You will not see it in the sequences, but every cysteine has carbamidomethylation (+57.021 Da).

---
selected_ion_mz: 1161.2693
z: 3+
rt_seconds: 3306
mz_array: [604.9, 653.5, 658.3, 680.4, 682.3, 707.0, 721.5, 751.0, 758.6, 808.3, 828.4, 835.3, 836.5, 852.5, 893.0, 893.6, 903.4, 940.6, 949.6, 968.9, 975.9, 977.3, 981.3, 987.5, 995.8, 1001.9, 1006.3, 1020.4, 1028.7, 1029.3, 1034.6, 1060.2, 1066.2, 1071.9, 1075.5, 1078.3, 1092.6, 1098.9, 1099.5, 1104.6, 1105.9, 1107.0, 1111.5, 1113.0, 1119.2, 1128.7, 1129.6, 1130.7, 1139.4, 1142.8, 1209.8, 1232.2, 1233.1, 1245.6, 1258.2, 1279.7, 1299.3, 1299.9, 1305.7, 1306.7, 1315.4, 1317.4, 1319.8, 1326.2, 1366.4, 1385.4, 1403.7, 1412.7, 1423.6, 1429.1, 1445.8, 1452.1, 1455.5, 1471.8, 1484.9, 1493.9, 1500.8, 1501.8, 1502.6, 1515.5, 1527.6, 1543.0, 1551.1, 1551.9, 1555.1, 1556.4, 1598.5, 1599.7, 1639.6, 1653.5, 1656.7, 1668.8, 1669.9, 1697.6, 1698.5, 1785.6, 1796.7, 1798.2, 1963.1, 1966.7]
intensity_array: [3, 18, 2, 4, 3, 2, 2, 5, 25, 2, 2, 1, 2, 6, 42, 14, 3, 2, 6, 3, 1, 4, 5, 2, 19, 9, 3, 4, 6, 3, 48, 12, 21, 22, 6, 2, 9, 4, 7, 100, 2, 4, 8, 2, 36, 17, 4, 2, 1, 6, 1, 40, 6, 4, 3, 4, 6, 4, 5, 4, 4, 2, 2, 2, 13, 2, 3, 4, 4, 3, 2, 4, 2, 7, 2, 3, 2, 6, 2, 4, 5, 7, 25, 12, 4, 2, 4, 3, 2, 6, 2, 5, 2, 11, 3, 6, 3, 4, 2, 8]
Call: GIPLPTGDTS(ph)PEPELLPGDPLPPPKEVINGNIK (0.98)
Theoretical neutral mass: 3480.7793 Da; Mass error: +1.9 ppm; Matched intensity: 55%; Backbone bonds with an ion: 12 of 32; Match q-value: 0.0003; Taxon: Mus musculus; Order not shown by the fragments: G1-I2, P3-L4, P5-T6, T9-S10, P11-E12, P13-L16, P17-D19, P20-L21, P24-V27, I28-K33
Peak labels:
653.5,y12++
758.6,y14++
893.0,y17++
1034.6,y29+++
1066.2,y30-H2O+++
1104.6,y31+++
1111.5,y10
1119.2,y21++
1232.2,y23++
1245.6,b12
1305.7,y12
1306.7,y12 isotope
1366.4,y25++
1412.7,b27++
1423.6,y26++
1452.1,y27++
1551.1,y29++
1599.7,b16-H3PO4
1697.6,b16
1698.5,b16 isotope
1966.7,b19

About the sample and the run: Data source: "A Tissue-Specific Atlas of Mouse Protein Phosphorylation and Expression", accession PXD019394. The biological source of the sample is Mus musculus. Conditions of this sample: run type: fraction series; material: testis; extract: phosphopeptides, SCX-IMAC enrichment; fraction: 6. Protease: trypsin. Mass spectrometer LTQ Orbitrap, fragmentation CID. Fragment m/z values are accurate only to about 0.5.